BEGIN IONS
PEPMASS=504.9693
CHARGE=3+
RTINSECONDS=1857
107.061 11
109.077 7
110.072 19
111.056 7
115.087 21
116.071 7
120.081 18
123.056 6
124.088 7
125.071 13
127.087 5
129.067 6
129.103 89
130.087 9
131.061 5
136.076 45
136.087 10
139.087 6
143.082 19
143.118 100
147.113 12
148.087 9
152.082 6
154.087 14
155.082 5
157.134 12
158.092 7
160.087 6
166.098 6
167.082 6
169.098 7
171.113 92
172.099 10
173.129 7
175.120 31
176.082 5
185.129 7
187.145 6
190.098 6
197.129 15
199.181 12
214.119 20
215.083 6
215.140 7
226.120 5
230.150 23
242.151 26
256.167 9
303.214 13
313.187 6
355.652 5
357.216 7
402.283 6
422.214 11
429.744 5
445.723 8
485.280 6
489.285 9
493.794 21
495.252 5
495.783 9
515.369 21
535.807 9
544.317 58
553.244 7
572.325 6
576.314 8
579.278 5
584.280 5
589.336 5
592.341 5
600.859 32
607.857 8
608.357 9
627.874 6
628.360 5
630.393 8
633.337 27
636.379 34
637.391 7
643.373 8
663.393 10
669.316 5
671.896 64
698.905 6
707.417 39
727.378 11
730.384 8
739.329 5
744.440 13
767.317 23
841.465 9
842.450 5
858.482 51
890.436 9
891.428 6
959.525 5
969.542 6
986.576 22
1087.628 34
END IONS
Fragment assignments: y1 +K = 147.113 | y2 +R = 303.214 | y3 +V = 402.283 | y4 +L = 515.369 | y5 +D = 630.393 | y6 +N = 744.440 | y7 +N = 858.482 | y7(2+) = 429.744 | y8 +K = 986.576 | y8(2+) = 493.794 | y9 +T = 1087.628 | y9(2+) = 544.317 | y10(2+) +I = 600.859 | y11(2+) +A = 636.379 | y12(2+) +A = 671.896 | y13(2+) +A = 707.417 | b2 +VA = 171.113 | b3 +A = 242.151 | b4 +A = 313.187 | y1-18 = 129.103 | y1-17 = 130.087 | y7-17 = 841.465 | y8-17 = 969.542 | y8-17(2+) = 485.280 | y9-17(2+) = 535.807 | y10-17(2+) = 592.341 | y13-17(2+) = 698.905 | a2 = 143.118 | AA-28 internal = 115.087 | AA internal = 143.082 | AI-28 internal = 157.134 | AI internal = 185.129 | IT-28 internal = 187.145 | IT-18 internal = 197.129 | AAA internal = 214.119 | IT internal = 215.140 | TK internal = 230.150 | AAI internal = 256.167 | AAIT internal = 357.216
Top hit: VAAAITKNNDLVRK
ID confidence: 99%
Mods: none
Elemental formula: C65H117N21O20
Theoretical neutral mass: 1511.8784 Da
Precursor error: +5.1 ppm
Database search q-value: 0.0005
Order not fixed by the main ion series: none

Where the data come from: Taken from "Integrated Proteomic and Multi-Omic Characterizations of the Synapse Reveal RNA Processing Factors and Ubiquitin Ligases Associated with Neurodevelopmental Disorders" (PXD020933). Organisms in this study: Homo sapiens and Mus musculus. Sample details: material: cortex; genotype: wild type; treatment: immunoprecipitation with anti-CUL3; time: adult; extract: immunoprecipitate. Proteolysis: trypsin. The instrument was Q Exactive, and the fragmentation method was HCD.